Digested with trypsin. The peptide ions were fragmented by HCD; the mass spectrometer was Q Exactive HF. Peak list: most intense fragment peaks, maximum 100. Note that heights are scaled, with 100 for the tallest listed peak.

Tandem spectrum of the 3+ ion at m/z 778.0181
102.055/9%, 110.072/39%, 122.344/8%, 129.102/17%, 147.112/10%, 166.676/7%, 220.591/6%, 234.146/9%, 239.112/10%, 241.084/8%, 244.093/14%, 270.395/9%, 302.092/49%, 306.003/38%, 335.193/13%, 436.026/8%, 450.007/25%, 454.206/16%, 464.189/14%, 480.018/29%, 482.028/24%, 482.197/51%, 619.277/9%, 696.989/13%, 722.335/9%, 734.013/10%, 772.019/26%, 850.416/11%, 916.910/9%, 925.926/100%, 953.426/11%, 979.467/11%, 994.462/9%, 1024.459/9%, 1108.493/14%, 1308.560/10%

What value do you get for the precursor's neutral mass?
From (m/z − 1.00728) × 3 we get 2331.032 Da.

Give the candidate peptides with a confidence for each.
DQTHPSSSIAAEEEKEEETSK
Chance of being right: 0.99

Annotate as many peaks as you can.
102.055 → imm E
110.072 → imm H
129.102 → y1-H2O
147.112 → y1
234.146 → y2
239.112 → int(TH)
244.093 → b2
335.193 → y3
454.206 → a4
464.189 → b4-H2O
482.197 → b4
619.277 → y10²⁺
696.989 → y19³⁺
772.019 → precursor-H2O³⁺
850.416 → y7
916.910 → y17-H2O²⁺
925.926 → y17²⁺
953.426 → b9
979.467 → y8
994.462 → y18²⁺
1024.459 → b10
1108.493 → y9
1308.560 → y11